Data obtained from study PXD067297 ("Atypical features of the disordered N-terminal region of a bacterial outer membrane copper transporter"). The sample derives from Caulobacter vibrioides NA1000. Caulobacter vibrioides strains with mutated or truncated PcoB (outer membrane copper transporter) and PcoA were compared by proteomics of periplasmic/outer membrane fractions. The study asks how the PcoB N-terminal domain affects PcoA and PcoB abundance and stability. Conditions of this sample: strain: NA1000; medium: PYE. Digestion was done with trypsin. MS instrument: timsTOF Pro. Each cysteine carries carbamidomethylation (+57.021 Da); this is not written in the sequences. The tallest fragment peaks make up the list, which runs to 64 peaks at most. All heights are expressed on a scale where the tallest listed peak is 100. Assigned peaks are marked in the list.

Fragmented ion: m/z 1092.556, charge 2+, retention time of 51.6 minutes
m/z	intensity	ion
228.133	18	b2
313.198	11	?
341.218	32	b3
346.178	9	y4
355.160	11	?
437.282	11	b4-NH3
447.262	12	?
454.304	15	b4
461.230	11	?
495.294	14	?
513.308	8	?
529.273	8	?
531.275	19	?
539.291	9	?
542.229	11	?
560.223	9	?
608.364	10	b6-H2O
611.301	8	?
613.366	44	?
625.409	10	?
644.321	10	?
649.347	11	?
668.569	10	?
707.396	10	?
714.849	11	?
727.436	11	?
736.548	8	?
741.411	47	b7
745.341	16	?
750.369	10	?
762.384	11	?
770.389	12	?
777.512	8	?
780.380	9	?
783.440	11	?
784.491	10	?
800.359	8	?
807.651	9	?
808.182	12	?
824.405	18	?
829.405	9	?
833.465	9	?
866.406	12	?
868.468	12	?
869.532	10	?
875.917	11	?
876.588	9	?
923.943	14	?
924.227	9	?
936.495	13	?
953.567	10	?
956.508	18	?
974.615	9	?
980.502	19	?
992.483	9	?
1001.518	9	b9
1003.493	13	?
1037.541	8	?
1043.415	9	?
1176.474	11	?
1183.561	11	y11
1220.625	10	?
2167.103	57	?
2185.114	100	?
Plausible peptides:
* NIIITADPYFQYTLANGGGR	70%